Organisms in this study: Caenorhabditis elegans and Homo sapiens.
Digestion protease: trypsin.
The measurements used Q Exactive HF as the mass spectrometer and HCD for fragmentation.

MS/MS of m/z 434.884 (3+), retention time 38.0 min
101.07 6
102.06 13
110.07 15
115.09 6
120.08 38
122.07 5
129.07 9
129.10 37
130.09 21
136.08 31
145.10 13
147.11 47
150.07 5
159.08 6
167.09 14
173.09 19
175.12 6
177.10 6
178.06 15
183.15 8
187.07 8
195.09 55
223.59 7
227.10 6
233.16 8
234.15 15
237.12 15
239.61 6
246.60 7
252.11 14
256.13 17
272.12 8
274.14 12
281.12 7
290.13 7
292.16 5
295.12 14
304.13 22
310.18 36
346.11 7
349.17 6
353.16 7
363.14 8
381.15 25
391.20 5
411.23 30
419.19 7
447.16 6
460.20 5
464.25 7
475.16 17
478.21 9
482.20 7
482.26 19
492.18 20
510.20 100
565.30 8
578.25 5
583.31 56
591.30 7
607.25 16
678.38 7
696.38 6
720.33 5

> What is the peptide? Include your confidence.
1. GHGEEPLTATYK	0.99

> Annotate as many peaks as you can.
102.06: immonium E
110.07: immonium H
129.10: y1-H2O
130.09: y1-NH3
136.08: immonium Y
145.10: internal-TA-CO
147.11: y1
159.08: internal-GE-CO
167.09: a2
173.09: internal-TA
187.07: internal-GE
195.09: b2
227.10: internal-EP
246.60: b5-H2O^2
252.11: b3
256.13: internal-TAT-H2O
274.14: internal-TAT
292.16: y2-H2O
295.12: b6-H2O^2
304.13: b6^2
310.18: y2
353.16: a4
363.14: b4-H2O
381.15: b4
411.23: y3
464.25: y4-H2O
482.26: y4
492.18: b5-H2O
510.20: b5
565.30: y5-H2O
583.31: y5
607.25: b6
678.38: y6-H2O
720.33: b7

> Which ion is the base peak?
The annotation at m/z 510.20 is b5, which stands for the first 5 residues (GHGEE), charge 1+.

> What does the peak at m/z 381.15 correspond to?
m/z 381.15, ion b4, the first 4 residues (GHGE), charge 1+.

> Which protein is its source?
Complex I-B14.7 (nduf-11, Q17512, Caenorhabditis elegans), residues 2 to 13.

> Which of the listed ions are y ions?
y1, y2, y3, y4 and y5.